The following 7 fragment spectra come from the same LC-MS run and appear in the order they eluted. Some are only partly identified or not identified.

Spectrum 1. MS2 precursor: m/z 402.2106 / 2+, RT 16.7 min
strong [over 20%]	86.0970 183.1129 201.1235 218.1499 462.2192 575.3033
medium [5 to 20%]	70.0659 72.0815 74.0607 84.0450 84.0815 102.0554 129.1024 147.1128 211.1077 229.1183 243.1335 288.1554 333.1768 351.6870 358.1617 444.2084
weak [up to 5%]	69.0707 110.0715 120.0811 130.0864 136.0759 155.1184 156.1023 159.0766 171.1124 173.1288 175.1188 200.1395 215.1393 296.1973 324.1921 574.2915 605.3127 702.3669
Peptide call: EVIEDAK (90%)
Chemical formula: C34H58N8O14; Explained intensity: 77%
Peak labels: 86.10 is imm(L/I), 575.30 is y5, 462.22 is y4, 218.15 is y2, 201.12 is a2, 333.18 is y3, 288.16 is y5++, 72.08 is imm(V), 444.21 is y4-H2O, 147.11 is y1, 129.10 is y1-H2O, 211.11 is b2-H2O, 102.06 is a1, 229.12 is b2, 84.05 is imm(E-H2O), 243.13 is IE internal, 358.16 is IED internal, 84.08 is imm(K-NH3), 130.09 is y1-NH3, 200.14 is y2-H2O, 324.19 is b3-H2O, 215.14 is IE-CO internal

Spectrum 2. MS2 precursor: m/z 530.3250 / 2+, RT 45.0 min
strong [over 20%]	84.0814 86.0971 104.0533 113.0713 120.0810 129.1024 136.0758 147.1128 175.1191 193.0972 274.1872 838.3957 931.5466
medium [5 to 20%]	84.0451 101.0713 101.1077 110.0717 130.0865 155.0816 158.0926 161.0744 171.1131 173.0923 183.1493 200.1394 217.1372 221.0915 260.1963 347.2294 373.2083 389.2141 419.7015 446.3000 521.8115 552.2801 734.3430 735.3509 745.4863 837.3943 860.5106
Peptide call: no confident match

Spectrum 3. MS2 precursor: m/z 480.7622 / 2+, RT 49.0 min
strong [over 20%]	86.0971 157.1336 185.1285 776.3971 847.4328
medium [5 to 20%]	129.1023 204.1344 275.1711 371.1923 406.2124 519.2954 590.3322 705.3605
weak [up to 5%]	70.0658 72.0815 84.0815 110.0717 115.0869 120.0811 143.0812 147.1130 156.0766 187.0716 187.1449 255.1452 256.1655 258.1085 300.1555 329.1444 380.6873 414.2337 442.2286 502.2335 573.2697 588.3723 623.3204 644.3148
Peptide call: AALMDAIQK (65%); AALDMAIQK (15%)
These differ by one swap of neighbours.
Peak labels for the first candidate: 86.10 is imm(L/I), 275.17 is y2, 705.36 is y6, 129.10 is y1-H2O, 502.23 is b5, 573.27 is b6, 300.16 is DAI internal, 256.17 is b3, 115.09 is a2, 147.11 is y1, 143.08 is b2, 84.08 is imm(K-NH3)

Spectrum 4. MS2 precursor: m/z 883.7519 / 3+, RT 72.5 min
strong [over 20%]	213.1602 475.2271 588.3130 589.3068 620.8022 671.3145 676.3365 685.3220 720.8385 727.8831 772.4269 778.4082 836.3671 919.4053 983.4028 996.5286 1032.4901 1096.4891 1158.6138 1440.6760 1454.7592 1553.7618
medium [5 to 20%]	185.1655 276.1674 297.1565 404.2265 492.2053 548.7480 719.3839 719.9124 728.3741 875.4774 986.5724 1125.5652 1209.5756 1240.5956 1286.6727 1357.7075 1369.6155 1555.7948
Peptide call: no peptide assigned

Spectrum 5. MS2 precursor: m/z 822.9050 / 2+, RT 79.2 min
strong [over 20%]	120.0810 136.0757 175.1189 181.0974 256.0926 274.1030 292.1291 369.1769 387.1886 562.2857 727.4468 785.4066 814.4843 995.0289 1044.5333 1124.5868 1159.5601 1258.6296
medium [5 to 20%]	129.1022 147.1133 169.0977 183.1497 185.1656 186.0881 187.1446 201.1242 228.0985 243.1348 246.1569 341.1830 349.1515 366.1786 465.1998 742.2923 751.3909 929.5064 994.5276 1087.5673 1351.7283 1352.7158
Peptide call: DGTLVDDDSPASLLAR (99%)
Chemical formula: C68H113N19O28; Explained intensity: 45%
Peak labels: 1159.56 is y11, 1258.63 is y12, 274.10 is b3, 369.18 is b4-H2O, 256.09 is b3-H2O, 175.12 is y1, 814.48 is y8, 727.45 is y7, 1044.53 is y10, 387.19 is b4, 929.51 is y9, 169.10 is PA internal, 246.16 is y2, 201.12 is SL internal

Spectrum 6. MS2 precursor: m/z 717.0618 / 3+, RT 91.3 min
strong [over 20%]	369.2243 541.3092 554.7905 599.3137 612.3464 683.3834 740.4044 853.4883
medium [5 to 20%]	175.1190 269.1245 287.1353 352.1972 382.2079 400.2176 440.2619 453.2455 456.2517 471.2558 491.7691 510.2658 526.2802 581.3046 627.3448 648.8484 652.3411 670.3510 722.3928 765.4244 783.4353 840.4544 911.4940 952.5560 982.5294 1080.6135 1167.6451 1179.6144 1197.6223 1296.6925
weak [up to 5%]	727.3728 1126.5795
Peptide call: no reliable match

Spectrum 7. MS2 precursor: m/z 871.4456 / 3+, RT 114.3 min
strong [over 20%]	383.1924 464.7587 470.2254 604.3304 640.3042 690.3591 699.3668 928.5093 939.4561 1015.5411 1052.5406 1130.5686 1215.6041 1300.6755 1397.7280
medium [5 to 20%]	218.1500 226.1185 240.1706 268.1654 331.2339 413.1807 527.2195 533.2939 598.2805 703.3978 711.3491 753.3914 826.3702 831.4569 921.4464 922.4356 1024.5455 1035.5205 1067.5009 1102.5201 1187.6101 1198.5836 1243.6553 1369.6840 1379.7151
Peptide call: none found

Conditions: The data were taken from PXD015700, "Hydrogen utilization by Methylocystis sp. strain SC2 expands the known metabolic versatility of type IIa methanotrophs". Sample origin: Methylocystis hydrogenophila. Conditions of this sample: strain: SC2; material: cells. Enzyme: trypsin. Data acquired on Q Exactive.